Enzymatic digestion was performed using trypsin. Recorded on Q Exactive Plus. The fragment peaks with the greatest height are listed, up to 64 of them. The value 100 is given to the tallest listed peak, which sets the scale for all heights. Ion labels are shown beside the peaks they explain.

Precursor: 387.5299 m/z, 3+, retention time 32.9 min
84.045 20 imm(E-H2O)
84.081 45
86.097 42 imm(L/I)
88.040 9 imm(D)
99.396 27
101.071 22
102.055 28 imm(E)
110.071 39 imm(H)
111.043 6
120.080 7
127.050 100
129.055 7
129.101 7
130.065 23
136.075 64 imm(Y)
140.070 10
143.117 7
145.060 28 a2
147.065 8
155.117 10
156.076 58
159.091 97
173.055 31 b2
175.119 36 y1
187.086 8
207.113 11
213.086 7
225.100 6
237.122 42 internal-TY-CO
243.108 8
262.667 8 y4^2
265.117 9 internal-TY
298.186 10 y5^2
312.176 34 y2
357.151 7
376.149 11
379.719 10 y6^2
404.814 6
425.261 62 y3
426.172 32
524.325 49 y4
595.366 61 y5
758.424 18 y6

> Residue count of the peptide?
Peptide length = 10 residues.

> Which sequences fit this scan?
GDETYAVLHR (0.99)

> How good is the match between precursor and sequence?
The calculated m/z equals 387.5280; accordingly, the error equals +4.9 ppm.

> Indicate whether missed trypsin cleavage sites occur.
No missed cleavages.

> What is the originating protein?
5'-nucleotidase domain-containing protein 3 (XELAEV_18041885mg, A0A974H5K9), residues 326 to 335; number of other genes with the same peptide: 3.

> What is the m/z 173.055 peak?
That's b2 at m/z 173.055, in other words the first 2 residues (GD), charge 1+.